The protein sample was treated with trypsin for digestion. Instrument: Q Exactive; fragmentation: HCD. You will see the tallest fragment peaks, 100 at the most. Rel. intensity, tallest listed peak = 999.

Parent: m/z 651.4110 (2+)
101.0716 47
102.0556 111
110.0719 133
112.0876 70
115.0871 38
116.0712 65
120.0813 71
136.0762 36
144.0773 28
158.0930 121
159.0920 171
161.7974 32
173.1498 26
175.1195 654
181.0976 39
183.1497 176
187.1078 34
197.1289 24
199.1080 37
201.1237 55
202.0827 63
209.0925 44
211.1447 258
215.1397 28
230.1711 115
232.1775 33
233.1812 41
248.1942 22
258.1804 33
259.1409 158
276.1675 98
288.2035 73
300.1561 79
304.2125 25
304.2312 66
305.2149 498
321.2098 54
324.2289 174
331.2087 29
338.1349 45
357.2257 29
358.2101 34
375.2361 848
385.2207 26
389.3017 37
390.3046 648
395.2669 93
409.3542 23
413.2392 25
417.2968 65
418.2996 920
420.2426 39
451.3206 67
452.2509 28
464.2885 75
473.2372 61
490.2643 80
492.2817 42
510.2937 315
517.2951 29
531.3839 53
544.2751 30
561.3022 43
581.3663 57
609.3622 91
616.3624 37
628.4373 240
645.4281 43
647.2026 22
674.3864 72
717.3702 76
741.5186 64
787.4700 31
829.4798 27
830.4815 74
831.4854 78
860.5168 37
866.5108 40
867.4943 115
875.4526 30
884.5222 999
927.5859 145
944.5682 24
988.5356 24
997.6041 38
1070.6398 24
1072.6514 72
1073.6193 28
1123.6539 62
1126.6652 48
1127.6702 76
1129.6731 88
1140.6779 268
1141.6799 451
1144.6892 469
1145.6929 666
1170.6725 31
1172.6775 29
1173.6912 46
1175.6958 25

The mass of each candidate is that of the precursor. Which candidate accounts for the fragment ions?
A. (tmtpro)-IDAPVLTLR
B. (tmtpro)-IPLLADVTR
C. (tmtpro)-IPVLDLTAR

(tmtpro)-IPLLADVTR, labeled B.

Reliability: secure, 99%
Fragment ions:
  175.1195 y1
  276.1675 y2
  375.2361 y3
  490.2643 y4
  561.3022 y5
  674.3864 y6
  787.4700 y7
  884.5222 y8
  418.2996 b1
  628.4373 b3
  741.5186 b4
  927.5859 b6
  158.0930 y1-NH3
  259.1409 y2-NH3
  357.2257 y3-H2O
  358.2101 y3-NH3
  473.2372 y4-NH3
  544.2751 y5-NH3
  866.5108 y8-H2O
  867.4943 y8-NH3
  390.3046 a1
  183.1497 int. PL-CO
  201.1237 int. VT
  211.1447 int. PL
  300.1561 int. LAD
  324.2289 int. PLL
  395.2669 int. PLLA
  413.2392 int. LLAD
  510.2937 int. PLLAD
  609.3622 int. PLLADV
  112.0876 imm R-NH3
  305.2149 tag ion